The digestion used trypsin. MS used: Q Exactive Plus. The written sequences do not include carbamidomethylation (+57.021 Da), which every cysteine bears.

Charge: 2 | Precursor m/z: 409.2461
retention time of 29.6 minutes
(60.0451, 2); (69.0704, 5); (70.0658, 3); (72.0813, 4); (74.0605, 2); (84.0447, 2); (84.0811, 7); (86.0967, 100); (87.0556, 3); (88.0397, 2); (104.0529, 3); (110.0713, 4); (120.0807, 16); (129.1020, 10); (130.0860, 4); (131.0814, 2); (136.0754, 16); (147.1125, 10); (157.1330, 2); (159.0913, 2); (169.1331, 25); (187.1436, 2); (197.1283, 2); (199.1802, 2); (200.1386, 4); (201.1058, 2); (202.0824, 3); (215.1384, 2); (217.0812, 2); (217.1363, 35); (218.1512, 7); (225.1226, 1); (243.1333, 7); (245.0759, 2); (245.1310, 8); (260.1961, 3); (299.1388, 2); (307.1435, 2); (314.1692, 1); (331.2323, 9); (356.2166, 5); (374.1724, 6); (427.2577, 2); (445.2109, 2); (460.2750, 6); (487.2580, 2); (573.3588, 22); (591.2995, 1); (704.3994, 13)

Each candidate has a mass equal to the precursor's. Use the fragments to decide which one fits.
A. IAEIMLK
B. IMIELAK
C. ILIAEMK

B, that is, IMIELAK.

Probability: 0.98
Annotation:
- y1, 147.1125
- y2, 218.1512
- y3, 331.2323
- y4, 460.2750
- y5, 573.3588
- y6, 704.3994
- b2, 245.1310
- b4, 487.2580
- y1-H2O, 129.1020
- y1-NH3, 130.0860
- y2-H2O, 200.1386
- a2, 217.1363
- IE-CO internal, 215.1384
- IE-H2O internal, 225.1226
- IE internal, 243.1333
- ELA internal, 314.1692
- IEL internal, 356.2166
- MIE internal, 374.1724
- Imm-E-H2O, 84.0447
- Imm-K-NH3, 84.0811
- Imm-L/I, 86.0967
- Imm-M, 104.0529